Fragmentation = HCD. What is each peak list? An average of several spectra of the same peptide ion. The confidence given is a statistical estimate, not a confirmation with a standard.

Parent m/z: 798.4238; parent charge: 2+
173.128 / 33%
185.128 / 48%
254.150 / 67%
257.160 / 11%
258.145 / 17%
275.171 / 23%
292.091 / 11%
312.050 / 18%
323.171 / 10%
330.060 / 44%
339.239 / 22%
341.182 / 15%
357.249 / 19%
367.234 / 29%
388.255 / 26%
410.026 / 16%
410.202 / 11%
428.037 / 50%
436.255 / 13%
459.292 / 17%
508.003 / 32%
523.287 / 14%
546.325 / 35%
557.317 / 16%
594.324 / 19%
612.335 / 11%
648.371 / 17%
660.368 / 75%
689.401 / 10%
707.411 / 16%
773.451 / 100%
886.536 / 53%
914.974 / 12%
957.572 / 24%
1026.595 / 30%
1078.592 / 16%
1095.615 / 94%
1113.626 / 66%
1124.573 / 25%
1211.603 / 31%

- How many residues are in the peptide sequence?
  It contains 15 residues.

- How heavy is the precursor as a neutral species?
  1594.833 Da; that is (m/z − 1.00728) times 2.

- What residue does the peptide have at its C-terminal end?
  Lysine [K].

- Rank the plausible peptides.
  LASLSS[+79.9663]ALLNSALQK, 95%

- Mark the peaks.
  b2: 185.128
b3-18: 254.150
y2-18: 257.160
y2-17: 258.145
y2: 275.171
b4-18: 367.234
y3: 388.255
y4: 459.292
y5: 546.325
y11-98^2: 557.317
b7-98: 612.335
y6: 660.368
y7: 773.451
y8: 886.536
y9: 957.572
y10-98: 1026.595
y11-98: 1113.626
y10: 1124.573
y11: 1211.603

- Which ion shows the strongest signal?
  That peak, m/z 773.451, is y7: the last 7 residues (LNSALQK), charge 1+.